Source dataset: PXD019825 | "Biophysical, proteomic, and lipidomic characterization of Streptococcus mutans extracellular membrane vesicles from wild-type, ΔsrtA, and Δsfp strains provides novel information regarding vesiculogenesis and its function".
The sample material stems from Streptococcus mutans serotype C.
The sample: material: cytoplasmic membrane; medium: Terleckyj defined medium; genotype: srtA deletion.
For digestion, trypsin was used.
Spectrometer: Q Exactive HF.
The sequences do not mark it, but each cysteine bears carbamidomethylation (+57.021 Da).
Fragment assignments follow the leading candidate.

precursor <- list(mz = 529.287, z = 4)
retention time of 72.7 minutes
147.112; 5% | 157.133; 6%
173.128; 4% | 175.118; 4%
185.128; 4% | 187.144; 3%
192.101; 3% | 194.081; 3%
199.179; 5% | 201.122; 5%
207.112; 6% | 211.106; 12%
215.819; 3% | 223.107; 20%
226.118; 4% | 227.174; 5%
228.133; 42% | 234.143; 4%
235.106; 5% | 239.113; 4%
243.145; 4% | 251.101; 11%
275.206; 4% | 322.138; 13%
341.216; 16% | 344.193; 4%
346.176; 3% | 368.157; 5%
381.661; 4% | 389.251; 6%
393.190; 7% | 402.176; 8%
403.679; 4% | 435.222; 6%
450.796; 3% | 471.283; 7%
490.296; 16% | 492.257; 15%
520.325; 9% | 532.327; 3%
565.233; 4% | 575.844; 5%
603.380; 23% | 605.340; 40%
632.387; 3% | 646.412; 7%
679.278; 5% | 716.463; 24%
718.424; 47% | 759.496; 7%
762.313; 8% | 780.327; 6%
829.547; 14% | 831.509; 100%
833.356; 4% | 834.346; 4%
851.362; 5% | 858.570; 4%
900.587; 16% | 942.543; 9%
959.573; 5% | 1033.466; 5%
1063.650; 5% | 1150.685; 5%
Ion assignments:
y1	175.118
b2	228.133
b3	341.216
b2-NH3	211.106
Best candidate: NLLNAGFKEGFDHINLRR [toss-up]
Further peaks fit a co-eluting peptide: VQLILVMSR (2+), giving y3 393.190, y4 492.257, y5 605.340, y6 718.424, y7 831.509, y8 959.573